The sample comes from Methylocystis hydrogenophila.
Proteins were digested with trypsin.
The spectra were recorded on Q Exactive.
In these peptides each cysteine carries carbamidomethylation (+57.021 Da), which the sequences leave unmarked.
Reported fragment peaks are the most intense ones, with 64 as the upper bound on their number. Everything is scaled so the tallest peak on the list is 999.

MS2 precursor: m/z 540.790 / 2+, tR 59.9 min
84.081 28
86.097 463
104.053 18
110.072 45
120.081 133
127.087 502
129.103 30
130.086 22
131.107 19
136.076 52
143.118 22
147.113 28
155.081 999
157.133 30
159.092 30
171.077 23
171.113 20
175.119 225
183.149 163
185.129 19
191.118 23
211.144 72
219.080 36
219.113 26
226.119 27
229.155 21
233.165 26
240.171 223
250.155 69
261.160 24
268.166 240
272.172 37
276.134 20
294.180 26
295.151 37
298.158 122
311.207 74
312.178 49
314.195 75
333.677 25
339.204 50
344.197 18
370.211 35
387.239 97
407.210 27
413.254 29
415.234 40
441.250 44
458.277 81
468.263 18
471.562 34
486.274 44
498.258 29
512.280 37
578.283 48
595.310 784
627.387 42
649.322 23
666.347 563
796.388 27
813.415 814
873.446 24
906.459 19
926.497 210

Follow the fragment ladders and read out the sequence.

Neutral precursor mass: 1079.565 Da, from m/z 540.790 at charge 2+.

Stepping through the y ions from the C-terminus, beginning from water plus a proton (19.018):
y1 175.119: +156.101 = R
y2 312.178: +137.059 = H
y3 498.258: +186.080 = W
y4 595.310: +97.052 = P
y5 666.347: +71.037 = A
y6 813.415: +147.068 = F
y7 926.497: +113.082 = L/I
Last y -> MH+ (whole peptide): 154.08 = possibly G + P

b series from the N-terminal end, starting value H+ (1.007):
b2 155.081: +154.074 = possibly G + P
b3 268.166: +113.085 = L/I
b4 415.234: +147.068 = F
b5 486.274: +71.040 = A
b? 906.459: +420.185 = an unread stretch
Subtracting water and the last b ion from MH+: 156.10 = R

These singly charged ions give only part of the sequence: (154.074 Da)LFAPWHR. Leu and Ile weigh the same, so both are written L.

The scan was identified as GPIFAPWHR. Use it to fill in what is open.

GP accounts for the 154.074 gap (calc. 154.074).
The whole peptide comes to 1079.566 Da, against 1079.565 measured.

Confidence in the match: 99%
Marked peaks: 155.081 -> b2 | 813.415 -> y6 | 595.310 -> y4 | 666.347 -> y5 | 127.087 -> a2 | 86.097 -> L/I immonium | 268.166 -> b3 | 175.119 -> y1 | 240.171 -> a3 | 926.497 -> y7 | 183.149 -> internal PI-CO | 120.081 -> F immonium | 298.158 -> y4++ | 387.239 -> a4 | 458.277 -> a5 | 211.144 -> internal PI | 250.155 -> b3-H2O | 312.178 -> y2 | 578.283 -> y4-NH3 | 110.072 -> H immonium | 486.274 -> b5 | 415.234 -> b4 | 512.280 -> y8++ | 295.151 -> y2-NH3 | 159.092 -> W immonium | 498.258 -> y3 | 796.388 -> y6-NH3 | 407.210 -> y6++ | 219.113 -> internal FA | 233.165 -> internal IF-CO | 333.677 -> y5++ | 261.160 -> internal IF | 649.322 -> y5-NH3 | 191.118 -> internal FA-CO | 906.459 -> b8 | 468.263 -> b5-H2O